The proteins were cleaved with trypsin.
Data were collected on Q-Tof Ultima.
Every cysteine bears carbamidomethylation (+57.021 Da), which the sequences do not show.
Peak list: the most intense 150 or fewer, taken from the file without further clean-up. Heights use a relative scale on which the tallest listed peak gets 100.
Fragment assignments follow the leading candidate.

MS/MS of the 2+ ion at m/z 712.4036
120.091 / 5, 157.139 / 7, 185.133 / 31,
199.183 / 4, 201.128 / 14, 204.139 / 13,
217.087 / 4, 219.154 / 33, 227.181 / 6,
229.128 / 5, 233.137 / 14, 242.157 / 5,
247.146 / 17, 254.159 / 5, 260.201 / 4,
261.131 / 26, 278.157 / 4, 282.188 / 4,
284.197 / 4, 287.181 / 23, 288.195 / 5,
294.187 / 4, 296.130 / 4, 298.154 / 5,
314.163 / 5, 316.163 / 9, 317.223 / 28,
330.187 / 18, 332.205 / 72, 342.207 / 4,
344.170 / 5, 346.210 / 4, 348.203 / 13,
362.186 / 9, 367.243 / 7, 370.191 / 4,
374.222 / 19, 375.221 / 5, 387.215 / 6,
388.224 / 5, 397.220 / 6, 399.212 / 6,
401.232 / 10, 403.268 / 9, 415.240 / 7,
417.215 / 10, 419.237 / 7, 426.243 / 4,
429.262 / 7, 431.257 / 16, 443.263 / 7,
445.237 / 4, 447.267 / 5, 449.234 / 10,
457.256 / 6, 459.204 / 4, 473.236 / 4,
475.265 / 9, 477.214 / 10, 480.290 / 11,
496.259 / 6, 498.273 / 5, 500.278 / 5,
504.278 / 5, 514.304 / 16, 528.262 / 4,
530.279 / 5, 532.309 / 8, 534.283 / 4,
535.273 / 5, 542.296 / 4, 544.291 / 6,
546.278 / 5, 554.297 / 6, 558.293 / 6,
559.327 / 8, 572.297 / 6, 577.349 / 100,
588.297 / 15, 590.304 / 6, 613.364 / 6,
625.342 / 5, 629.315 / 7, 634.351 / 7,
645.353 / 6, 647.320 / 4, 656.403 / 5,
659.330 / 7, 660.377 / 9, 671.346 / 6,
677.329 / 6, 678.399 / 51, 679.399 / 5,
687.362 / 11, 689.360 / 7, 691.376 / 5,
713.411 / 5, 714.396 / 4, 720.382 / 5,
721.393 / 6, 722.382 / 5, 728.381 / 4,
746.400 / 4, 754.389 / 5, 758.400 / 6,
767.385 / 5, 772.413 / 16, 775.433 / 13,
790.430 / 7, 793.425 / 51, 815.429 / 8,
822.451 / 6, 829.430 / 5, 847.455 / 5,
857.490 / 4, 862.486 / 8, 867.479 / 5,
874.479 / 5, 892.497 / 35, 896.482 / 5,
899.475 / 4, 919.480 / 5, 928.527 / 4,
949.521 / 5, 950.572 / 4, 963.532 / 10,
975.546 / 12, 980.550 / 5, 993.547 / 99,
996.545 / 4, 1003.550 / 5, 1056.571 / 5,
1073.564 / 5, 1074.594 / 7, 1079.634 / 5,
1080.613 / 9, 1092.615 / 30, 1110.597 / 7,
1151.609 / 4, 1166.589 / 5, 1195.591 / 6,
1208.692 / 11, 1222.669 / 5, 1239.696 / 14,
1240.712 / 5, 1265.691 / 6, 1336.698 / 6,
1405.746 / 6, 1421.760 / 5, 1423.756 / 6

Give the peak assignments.
157.14 → a2
185.13 → b2
201.13 → internal VT
204.14 → y2
217.09 → internal DT
219.15 → internal FV-CO
233.14 → internal PY-CO
247.15 → internal FV
261.13 → internal PY
316.16 → internal TVD
317.22 → y3
330.19 → internal FVT-H2O
332.21 → b3
348.20 → internal FVT
374.22 → internal PYL
375.22 → internal PYL M+1
397.22 → y7 2+
447.27 → internal FVTV
475.27 → internal TPYL
477.21 → internal DTPY
480.29 → y4
514.30 → b5-H2O
577.35 → y5
660.38 → y6-H2O
678.40 → y6
679.40 → y6 M+1
775.43 → y7-H2O
793.43 → y7
847.46 → b8
874.48 → y8-H2O
892.50 → y8
975.55 → y9-H2O
993.55 → y9
1074.59 → y10-H2O
1092.62 → y10
1222.67 → y11-NH3
1239.70 → y11
1240.71 → y11 M+1

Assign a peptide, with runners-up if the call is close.
AIFVTVDTPYLGK
Estimated confidence: 99%